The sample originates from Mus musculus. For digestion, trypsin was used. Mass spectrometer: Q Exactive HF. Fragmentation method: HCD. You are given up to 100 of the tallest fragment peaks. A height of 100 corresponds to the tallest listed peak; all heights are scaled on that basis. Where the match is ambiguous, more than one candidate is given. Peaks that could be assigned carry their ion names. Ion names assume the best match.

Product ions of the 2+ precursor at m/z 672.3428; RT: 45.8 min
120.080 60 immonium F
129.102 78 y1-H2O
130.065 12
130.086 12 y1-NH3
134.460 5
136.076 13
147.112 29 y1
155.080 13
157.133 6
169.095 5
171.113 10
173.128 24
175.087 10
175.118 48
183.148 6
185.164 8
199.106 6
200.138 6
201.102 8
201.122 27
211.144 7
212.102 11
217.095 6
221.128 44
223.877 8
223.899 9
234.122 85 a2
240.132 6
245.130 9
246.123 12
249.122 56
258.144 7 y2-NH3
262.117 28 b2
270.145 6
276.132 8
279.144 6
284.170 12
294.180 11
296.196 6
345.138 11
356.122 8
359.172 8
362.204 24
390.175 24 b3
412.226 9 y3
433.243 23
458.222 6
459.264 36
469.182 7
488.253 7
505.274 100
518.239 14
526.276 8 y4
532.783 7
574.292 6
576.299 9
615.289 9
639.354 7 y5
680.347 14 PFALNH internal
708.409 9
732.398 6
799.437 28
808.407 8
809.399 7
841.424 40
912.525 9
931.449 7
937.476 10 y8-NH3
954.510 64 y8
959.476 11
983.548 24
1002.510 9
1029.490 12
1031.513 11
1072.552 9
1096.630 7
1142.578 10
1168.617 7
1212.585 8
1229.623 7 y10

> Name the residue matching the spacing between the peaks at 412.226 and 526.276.
The peaks are 114.050 apart, matching asparagine (N) with residue mass 114.043.

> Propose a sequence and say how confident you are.
NFQPFALNHQK, confident

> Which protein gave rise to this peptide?
E3 ubiquitin-protein ligase RMND5A (Rmnd5a, Q80YQ8), residues 219 to 229.

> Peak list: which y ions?
y1, y3, y4, y5, y8 and y10.

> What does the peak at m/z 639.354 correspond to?
It is y5 at m/z 639.354: the last 5 residues (LNHQK), charge 1+.

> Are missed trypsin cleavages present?
No missed sites.